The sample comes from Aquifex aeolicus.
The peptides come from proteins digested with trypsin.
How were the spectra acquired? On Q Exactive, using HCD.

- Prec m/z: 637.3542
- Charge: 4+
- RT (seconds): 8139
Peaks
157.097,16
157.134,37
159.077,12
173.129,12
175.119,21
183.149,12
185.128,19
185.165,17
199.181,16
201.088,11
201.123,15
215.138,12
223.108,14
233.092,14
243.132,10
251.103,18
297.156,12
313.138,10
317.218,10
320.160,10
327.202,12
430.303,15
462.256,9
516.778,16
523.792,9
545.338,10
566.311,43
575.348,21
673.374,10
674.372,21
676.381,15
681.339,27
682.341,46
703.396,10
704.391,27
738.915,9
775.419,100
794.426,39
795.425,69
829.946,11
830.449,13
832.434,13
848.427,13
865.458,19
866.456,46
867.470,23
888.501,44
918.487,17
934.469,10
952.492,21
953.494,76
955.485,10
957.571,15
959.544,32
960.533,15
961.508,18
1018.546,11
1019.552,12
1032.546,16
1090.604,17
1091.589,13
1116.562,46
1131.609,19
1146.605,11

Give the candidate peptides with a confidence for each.
RKDYLGDIAVLTGGQAITEDLGIK (high)

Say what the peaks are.
317.218 y3, 430.303 y4, 516.778 b9(2+), 566.311 b10(2+), 673.374 b12(2+), 674.372 y6, 676.381 b5, 775.419 y7, 794.426 b15(2+), 829.946 b16(2+), 830.449 b16(2+) isotope, 848.427 b7, 888.501 y8, 959.544 y9, 961.508 b8, 1032.546 b9, 1131.609 b10

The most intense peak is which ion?
The signal at m/z 775.419 is annotated y7: the last 7 residues (TEDLGIK), charge 1+.